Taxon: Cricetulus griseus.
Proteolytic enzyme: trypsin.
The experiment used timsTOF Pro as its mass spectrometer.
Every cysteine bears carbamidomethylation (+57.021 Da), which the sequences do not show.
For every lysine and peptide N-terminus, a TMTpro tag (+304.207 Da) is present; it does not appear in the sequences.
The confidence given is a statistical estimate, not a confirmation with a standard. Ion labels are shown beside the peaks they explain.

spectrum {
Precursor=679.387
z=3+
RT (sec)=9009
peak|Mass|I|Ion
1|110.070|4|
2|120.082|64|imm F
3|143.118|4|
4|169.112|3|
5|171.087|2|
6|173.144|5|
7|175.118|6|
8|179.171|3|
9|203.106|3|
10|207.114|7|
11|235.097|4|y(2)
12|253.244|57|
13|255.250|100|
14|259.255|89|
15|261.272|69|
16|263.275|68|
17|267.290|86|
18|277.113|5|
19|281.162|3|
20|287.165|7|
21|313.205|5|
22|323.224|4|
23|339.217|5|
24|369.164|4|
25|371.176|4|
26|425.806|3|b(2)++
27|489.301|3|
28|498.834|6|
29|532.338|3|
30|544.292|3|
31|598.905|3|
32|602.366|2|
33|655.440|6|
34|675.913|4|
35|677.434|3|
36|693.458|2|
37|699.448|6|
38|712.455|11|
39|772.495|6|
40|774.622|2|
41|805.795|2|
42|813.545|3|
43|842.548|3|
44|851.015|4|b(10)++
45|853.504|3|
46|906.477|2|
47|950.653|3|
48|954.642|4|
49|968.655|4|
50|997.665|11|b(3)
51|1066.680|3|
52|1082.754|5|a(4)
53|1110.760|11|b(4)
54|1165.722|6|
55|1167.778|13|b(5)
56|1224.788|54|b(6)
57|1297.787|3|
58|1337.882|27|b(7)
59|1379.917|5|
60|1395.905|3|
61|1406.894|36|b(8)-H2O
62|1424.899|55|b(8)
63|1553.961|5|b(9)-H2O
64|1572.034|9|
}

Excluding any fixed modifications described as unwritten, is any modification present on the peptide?
No modification to report.

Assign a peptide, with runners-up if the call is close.
KLFIGGLSFETTD
Match probability: 0.99
Competing matches: -

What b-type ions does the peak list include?
b2, b3, b4, b5, b6, b7, b8 and b10.

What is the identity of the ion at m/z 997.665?
Peak at m/z 997.665, assigned b(3): the first 3 residues (KLF), charge 1+.